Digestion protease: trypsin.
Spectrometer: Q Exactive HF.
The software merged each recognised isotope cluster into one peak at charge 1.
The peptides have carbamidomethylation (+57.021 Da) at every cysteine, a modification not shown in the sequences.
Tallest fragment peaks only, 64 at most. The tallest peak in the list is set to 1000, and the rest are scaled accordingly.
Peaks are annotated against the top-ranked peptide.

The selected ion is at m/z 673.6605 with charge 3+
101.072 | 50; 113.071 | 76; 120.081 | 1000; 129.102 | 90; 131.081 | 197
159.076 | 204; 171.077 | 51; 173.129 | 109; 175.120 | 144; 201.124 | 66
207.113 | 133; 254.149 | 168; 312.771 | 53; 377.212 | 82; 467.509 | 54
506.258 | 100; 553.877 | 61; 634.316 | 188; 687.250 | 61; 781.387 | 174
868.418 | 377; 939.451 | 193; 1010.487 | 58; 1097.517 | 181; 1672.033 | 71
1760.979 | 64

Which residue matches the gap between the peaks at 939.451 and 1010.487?
The match is alanine (A): gap 71.036, residue mass 71.037.

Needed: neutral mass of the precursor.
With 1.00728 as the proton mass, (m/z − 1.00728) × 3 = 2017.960 Da.

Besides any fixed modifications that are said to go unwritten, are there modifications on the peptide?
No, nothing to report.

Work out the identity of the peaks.
101.072 imm Q | 120.081 imm F | 131.081 a2 | 159.076 b2 | 173.129 internal SL-CO | 175.120 y1 | 201.124 internal SL | 254.149 b3-H2O | 377.212 y3 | 506.258 y4 | 634.316 y5 | 781.387 y6 | 868.418 y7 | 939.451 y8 | 1010.487 y9 | 1097.517 y10

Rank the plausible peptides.
ASLSTDSFISAASFQETTR
Est. probability: 0.99

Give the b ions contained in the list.
b2.